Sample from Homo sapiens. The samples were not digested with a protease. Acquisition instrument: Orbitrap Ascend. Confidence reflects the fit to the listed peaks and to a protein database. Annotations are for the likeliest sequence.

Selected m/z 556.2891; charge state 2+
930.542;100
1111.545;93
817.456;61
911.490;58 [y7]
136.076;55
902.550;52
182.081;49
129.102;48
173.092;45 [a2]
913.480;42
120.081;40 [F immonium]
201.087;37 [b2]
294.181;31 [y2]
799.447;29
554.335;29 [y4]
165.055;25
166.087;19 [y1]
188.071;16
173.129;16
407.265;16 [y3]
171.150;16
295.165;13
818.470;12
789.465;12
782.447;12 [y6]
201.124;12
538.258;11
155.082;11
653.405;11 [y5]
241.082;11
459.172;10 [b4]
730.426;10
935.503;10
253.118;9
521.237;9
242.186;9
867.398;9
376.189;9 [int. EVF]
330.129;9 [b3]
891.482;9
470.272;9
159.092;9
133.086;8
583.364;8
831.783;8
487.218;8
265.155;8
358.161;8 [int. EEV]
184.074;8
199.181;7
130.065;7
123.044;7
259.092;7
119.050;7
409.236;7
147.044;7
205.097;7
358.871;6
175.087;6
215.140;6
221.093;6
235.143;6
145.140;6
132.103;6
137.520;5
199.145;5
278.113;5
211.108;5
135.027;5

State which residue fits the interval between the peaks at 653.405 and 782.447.
Measured gap 129.042 versus residue mass 129.043: a match to glutamate (E).

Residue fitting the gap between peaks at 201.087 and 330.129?
The gap is 129.042, which matches glutamate (E), residue mass 129.043.

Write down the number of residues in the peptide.
Residues: 9.

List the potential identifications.
  AEEEVFLKF: confident

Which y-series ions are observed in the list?
y1, y2, y3, y4, y5, y6 and y7.

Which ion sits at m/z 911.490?
That's y7 at m/z 911.490, in other words the last 7 residues (EEVFLKF), charge 1+.

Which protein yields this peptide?
TIR domain-containing adapter molecule 2 (TICAM2, Q86XR7), residues 73 to 81.

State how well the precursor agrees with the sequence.
Taking 556.2871 as the calculated m/z, the error equals +3.5 ppm.